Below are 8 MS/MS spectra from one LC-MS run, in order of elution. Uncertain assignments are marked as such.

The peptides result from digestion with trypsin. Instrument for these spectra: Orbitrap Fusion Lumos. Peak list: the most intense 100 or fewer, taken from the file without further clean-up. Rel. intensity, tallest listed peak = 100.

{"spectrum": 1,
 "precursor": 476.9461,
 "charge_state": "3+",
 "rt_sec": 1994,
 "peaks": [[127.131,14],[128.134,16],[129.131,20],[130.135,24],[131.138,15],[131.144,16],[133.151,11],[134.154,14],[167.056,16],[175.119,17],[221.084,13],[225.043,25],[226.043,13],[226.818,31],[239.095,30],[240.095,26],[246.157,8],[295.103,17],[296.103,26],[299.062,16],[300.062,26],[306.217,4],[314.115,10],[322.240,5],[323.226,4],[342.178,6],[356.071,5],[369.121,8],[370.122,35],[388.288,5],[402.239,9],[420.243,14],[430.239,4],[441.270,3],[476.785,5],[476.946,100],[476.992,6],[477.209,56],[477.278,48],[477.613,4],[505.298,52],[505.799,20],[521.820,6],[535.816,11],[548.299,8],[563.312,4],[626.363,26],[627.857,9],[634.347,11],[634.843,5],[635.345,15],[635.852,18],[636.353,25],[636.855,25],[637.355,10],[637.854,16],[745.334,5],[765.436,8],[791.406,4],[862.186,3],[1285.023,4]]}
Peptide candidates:
1. [+304.2071]-N[+0.9840]GAVRPVAPSR (confident, 99%)
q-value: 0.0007
Order not shown by the fragments: G2-A3, V4-R5, P6-V7, P9-S10
Fragment matches:
127.131  reporter ion
128.134  reporter ion
129.131  reporter ion
130.135  reporter ion
131.138  reporter ion
131.144  reporter ion
133.151  reporter ion
134.154  reporter ion
175.119  y1
342.178  y3-NH3
402.239  b5++
420.243  b1
430.239  y4
441.270  y8++
476.946  p+++
477.278  p+++ iso1
477.613  p+++ iso2
505.298  y10++
505.799  y10++ iso1
535.816  b8++
548.299  b3
626.363  y6
627.857  b10++
765.436  y7-NH3

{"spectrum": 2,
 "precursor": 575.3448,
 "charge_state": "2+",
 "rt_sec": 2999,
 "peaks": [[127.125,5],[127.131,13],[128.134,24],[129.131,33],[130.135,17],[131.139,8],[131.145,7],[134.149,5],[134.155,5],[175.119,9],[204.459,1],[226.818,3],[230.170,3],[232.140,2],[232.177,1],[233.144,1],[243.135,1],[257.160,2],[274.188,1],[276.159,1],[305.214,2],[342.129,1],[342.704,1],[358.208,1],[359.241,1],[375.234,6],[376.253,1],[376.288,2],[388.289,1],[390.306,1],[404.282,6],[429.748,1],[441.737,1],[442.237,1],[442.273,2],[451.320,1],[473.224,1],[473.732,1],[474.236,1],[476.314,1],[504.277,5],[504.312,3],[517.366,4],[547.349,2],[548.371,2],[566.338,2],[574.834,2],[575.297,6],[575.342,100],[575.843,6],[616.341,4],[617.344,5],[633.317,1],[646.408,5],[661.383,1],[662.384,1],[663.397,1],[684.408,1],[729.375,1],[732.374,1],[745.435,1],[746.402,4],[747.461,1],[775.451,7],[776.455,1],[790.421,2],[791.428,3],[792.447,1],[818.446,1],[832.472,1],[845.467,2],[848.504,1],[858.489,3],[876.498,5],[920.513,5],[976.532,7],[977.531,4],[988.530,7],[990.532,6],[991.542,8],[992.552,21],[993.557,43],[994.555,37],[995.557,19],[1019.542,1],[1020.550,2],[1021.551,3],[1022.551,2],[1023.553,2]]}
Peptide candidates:
1. [+304.2071]-VIEQ[+0.9840]TVR (confident, 99%)
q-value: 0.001
Order not shown by the fragments: none
Fragment matches:
127.125  reporter ion
127.131  reporter ion
128.134  reporter ion
129.131  reporter ion
130.135  reporter ion
131.139  reporter ion
131.145  reporter ion
134.149  reporter ion
134.155  reporter ion
175.119  y1
257.160  y2-NH3
274.188  y2
305.214  tag ion
358.208  y3-NH3
375.234  y3
376.288  a1
404.282  b1
473.224  internal IEQ[+0.9840]T
504.277  y4
517.366  b2
566.338  p-H2O++
575.342  p++
575.843  p++ iso1
633.317  y5
646.408  b3
729.375  y6-NH3
746.402  y6
747.461  a4
775.451  b4
776.455  b4 iso1
848.504  a5
858.489  b5-H2O
876.498  b5

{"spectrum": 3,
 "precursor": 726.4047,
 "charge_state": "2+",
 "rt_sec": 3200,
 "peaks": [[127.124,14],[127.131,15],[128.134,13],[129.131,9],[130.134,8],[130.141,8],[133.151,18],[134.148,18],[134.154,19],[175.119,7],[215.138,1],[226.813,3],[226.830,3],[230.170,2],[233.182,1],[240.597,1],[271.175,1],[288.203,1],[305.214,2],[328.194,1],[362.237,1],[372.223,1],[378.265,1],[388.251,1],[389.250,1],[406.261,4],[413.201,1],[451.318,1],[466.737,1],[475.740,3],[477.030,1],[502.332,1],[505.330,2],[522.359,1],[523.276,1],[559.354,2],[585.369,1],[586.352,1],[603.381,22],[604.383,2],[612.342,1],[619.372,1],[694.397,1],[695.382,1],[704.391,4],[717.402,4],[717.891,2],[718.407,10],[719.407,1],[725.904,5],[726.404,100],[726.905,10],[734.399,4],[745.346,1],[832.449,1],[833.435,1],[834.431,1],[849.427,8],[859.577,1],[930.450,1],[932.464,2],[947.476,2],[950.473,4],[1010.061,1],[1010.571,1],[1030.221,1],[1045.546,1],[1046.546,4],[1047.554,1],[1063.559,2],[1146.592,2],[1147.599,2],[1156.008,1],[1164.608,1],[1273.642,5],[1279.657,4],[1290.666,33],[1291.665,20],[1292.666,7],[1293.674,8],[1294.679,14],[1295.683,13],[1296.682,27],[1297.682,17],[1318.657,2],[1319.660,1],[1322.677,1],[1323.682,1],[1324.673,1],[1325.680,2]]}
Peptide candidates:
1. [+304.2071]-TVNN[+0.9840]DTLTIR (confident, 99%)
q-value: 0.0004
Order not shown by the fragments: none
Fragment matches:
127.124  reporter ion
127.131  reporter ion
128.134  reporter ion
129.131  reporter ion
130.134  reporter ion
130.141  reporter ion
133.151  reporter ion
134.148  reporter ion
134.154  reporter ion
175.119  y1
215.138  internal TL
271.175  y2-NH3
288.203  y2
305.214  tag ion
372.223  y3-NH3
378.265  a1
389.250  y3
406.261  b1
502.332  y4
505.330  b2
585.369  y5-H2O
586.352  y5-NH3
603.381  y5
604.383  y5 iso1
619.372  b3
717.402  p-H2O++
717.891  p-NH3++
718.407  y6
719.407  y6 iso1
726.404  p++
726.905  p++ iso1
734.399  b4
833.435  y7
834.431  y7 iso1
849.427  b5
930.450  y8-NH3
932.464  b6-H2O
947.476  y8
950.473  b6
1045.546  b7-H2O
1046.546  y9
1047.554  y9 iso1
1063.559  b7
1146.592  b8-H2O
1147.599  b8-H2O iso1
1164.608  b8

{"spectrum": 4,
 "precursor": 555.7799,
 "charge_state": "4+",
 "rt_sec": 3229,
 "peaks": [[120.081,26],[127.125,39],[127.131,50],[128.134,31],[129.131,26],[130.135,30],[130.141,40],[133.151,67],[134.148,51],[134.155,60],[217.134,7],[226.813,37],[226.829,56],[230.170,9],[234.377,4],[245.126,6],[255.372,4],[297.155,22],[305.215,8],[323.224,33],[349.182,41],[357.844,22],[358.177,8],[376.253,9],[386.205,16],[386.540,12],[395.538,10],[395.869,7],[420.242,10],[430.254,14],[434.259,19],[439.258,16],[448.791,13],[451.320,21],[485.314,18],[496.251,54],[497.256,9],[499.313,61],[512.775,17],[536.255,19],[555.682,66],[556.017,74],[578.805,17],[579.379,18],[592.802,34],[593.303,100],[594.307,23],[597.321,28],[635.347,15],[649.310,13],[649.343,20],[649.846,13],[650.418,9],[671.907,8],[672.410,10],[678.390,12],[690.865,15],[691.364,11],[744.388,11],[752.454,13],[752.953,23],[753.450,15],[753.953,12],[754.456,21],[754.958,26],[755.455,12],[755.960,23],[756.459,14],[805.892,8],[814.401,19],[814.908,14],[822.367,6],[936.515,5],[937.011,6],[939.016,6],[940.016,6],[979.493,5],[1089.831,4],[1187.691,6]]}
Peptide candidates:
1. [+304.2071]-DNN[+0.9840]HRELLTNDPFSSR (possible, 50%)
2. [+304.2071]-DN[+0.9840]NHRELLTNDPFSSR (possible, 45%)
These differ only in where the modification sits.
Fragment matches, taking the likeliest candidate:
120.081  F immonium
127.125  reporter ion
127.131  reporter ion
128.134  reporter ion
129.131  reporter ion
130.135  reporter ion
130.141  reporter ion
133.151  reporter ion
134.148  reporter ion
134.155  reporter ion
245.126  y2-NH3
297.155  y5++
305.215  tag ion
349.182  y3
357.844  b6+++
358.177  b6+++ iso1
395.538  b7+++
395.869  b7+++ iso1
420.242  b1
496.251  y4
497.256  y4 iso1
536.255  b6++
592.802  b7++
593.303  y5
594.307  y5 iso1
649.310  b3
649.343  b8++
649.846  b8++ iso1
690.865  b9-H2O++
691.364  b9-H2O++ iso1
805.892  b11-NH3++
814.401  b11++
814.908  b11++ iso1
822.367  y7

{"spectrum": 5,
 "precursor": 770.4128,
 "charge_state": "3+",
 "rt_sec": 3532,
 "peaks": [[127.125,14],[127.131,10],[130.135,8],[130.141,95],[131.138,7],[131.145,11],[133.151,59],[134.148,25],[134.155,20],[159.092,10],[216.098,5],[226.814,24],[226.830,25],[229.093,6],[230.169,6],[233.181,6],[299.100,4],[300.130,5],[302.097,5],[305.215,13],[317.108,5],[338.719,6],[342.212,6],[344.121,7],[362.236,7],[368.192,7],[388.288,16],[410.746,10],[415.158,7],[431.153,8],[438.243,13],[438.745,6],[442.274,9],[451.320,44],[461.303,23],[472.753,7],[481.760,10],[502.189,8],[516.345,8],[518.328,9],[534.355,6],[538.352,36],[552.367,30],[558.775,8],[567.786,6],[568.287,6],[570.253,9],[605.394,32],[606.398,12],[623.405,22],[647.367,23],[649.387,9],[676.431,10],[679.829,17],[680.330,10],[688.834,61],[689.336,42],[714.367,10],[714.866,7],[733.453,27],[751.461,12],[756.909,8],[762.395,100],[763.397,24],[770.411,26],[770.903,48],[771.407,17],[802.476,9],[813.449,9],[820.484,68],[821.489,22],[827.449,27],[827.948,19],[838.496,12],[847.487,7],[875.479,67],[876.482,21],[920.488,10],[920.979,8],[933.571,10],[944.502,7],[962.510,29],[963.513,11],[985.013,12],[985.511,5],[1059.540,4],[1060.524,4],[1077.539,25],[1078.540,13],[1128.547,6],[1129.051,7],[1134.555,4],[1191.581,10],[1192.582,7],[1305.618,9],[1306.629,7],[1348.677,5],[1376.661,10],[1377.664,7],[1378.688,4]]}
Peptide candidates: unknown

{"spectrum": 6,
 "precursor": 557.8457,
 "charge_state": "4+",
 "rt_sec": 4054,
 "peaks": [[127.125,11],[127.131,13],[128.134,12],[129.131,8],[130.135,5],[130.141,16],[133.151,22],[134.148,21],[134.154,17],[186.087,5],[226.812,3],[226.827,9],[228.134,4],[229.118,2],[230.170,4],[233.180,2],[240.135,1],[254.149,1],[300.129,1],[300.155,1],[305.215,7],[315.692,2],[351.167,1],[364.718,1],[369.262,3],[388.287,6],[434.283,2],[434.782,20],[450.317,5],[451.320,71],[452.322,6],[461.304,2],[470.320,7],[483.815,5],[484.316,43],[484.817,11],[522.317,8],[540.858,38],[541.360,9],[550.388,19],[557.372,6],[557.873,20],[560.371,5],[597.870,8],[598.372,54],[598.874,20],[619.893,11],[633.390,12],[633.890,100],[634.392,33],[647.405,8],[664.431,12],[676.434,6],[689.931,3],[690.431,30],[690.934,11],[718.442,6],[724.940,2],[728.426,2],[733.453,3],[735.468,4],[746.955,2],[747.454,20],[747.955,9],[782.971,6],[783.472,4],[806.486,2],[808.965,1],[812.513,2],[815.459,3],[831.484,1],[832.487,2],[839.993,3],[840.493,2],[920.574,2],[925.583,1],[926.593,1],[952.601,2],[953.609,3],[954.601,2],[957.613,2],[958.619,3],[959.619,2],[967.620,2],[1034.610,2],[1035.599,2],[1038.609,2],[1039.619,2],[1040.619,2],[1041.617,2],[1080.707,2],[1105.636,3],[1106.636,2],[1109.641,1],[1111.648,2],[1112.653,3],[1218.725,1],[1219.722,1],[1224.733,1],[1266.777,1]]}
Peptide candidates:
1. [+304.2071]-K[+304.2071]MVIN[+0.9840]ALNANVK[+304.2071] (confident, 98%)
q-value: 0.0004
Order not shown by the fragments: none
Fragment matches:
127.125  reporter ion
127.131  reporter ion
128.134  reporter ion
129.131  reporter ion
130.135  reporter ion
130.141  reporter ion
133.151  reporter ion
134.148  reporter ion
134.154  reporter ion
186.087  internal NA
228.134  internal LN
229.118  internal IN[+0.9840]
300.129  internal NAN
300.155  internal IN[+0.9840]A
305.215  tag ion
369.262  b1++
434.782  b2++
451.320  y1
452.322  y1 iso1
484.316  b3++
484.817  b3++ iso1
540.858  b4++
541.360  b4++ iso1
550.388  y2
598.372  b5++
598.874  b5++ iso1
633.890  b6++
634.392  b6++ iso1
647.405  y3-NH3
664.431  y3
690.431  b7++
690.934  b7++ iso1
718.442  y4-NH3
735.468  y4
747.454  b8++
747.955  b8++ iso1
782.971  b9++
783.472  b9++ iso1
831.484  b10-NH3++
832.487  y5-NH3
839.993  b10++
840.493  b10++ iso1
967.620  b3
1080.707  b4
1266.777  b6

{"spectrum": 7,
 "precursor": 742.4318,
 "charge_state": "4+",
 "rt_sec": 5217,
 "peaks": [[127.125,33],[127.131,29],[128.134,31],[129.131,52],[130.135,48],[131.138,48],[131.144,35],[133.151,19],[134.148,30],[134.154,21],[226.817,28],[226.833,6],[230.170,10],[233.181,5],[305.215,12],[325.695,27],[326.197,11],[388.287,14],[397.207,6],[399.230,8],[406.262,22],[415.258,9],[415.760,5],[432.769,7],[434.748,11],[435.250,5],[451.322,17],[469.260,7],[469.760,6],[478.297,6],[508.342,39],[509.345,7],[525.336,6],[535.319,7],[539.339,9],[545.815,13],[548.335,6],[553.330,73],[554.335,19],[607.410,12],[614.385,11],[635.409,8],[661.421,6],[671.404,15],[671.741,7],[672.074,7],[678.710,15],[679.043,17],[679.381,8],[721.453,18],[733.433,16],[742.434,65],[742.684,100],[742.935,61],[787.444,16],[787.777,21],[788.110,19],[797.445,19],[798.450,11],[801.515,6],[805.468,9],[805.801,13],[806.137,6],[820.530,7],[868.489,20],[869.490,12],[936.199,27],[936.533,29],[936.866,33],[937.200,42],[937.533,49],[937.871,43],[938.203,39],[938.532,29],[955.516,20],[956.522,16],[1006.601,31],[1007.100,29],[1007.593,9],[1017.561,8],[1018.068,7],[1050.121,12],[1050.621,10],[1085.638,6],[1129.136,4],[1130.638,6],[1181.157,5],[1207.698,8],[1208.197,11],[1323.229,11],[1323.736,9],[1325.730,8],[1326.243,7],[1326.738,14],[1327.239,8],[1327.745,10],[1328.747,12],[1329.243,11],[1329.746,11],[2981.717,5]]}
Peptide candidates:
1. [+304.2071]-TFPFASPALDK[+304.2071]VEIVNVGK[+304.2071] with a sodium ion in place of a proton (+21.982 Da) (unlocalised) (likely, 80%)
2. [+304.2071]-TFPFASPALDK[+304.2071]VELVNVGK[+304.2071] + a sodium ion in place of a proton (+21.982 Da) (site open) (unlikely, 10%)
Leucine and isoleucine cannot be told apart here.
Fragment matches, taking the likeliest candidate:
127.125  reporter ion
127.131  reporter ion
128.134  reporter ion
129.131  reporter ion
130.135  reporter ion
131.138  reporter ion
131.144  reporter ion
133.151  reporter ion
134.148  reporter ion
134.154  reporter ion
305.215  tag ion
406.262  b1
451.322  y1
508.342  y2
509.345  y2 iso1
525.336  a2
535.319  b2-H2O
553.330  b2
554.335  b2 iso1
607.410  y3
661.421  internal K[+304.2071]VE
671.404  y13+++
671.741  y13+++ iso1
672.074  y13+++ iso2
721.453  y4
742.434  p++++
742.684  p++++ iso1
742.935  p++++ iso2
797.445  b4
798.450  b4 iso1
805.468  y17+++
805.801  y17+++ iso1
806.137  y17+++ iso2
868.489  b5
869.490  b5 iso1
955.516  b6
956.522  b6 iso1
1006.601  y13++
1007.100  y13++ iso1
1007.593  y13++ iso2
1017.561  b13++
1018.068  b13++ iso1
1050.121  y14++
1050.621  y14++ iso1
1085.638  y15++
1207.698  y17++
1208.197  y17++ iso1

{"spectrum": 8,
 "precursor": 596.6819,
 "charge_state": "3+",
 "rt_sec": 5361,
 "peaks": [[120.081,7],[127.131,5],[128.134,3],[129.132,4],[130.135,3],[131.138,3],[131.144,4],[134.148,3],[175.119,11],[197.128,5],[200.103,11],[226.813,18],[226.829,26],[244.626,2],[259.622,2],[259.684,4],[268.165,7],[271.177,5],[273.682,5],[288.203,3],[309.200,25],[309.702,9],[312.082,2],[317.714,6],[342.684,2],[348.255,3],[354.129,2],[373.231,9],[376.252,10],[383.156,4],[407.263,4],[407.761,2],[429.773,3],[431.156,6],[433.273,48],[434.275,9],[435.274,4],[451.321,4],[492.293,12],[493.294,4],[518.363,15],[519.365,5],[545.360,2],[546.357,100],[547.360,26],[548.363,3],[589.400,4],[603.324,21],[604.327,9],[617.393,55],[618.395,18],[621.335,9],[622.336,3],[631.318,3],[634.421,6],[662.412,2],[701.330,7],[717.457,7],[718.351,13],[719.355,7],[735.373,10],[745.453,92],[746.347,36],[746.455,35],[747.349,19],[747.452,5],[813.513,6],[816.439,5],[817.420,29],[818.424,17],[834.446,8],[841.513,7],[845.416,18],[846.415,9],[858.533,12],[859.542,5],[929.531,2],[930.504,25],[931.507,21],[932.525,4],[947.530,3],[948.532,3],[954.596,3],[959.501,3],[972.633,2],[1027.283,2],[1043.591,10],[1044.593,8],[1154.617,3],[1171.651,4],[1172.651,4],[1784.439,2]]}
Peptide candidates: no peptide assigned